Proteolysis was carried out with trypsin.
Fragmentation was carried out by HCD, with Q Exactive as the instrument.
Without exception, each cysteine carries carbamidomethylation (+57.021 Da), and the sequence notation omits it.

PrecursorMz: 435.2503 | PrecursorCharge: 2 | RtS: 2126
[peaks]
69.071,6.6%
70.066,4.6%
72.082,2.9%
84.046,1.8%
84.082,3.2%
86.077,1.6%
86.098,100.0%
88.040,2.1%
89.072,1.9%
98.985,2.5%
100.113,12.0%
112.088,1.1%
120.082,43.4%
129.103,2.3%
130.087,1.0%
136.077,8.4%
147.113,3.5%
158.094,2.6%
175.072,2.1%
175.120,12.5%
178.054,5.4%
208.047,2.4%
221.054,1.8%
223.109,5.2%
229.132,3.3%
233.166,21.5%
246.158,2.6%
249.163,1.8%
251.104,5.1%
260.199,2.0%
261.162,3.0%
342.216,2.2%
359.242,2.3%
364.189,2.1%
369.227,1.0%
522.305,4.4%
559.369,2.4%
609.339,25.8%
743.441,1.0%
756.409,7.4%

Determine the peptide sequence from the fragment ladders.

The 2+ precursor at m/z 435.2503 corresponds to a neutral mass of 868.486 Da.

The y-ion series, read from the C-terminus, with a start of 19.018 (water plus a proton):
y1 175.120: +156.102 = R
y2 246.158: +71.038 = A
y3 359.242: +113.084 = L/I
y4 522.305: +163.063 = Y
y5 609.339: +87.034 = S
y6 756.409: +147.070 = F
Delta (MH+ - last y): 113.08 = L/I

The match is the peptide IFSYIAR. Its calculated mass is 868.481 Da. These steps cannot tell L from I.

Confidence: 99%
Peak identities: 86.098 -> immonium L/I, 112.088 -> immonium R-NH3, 120.082 -> immonium F, 136.077 -> immonium Y, 158.094 -> y1-NH3, 175.120 -> y1, 223.109 -> SY-CO internal, 229.132 -> y2-NH3, 233.166 -> a2, 246.158 -> y2, 251.104 -> SY internal, 261.162 -> b2, 342.216 -> y3-NH3, 359.242 -> y3, 364.189 -> SYI internal, 522.305 -> y4, 609.339 -> y5, 756.409 -> y6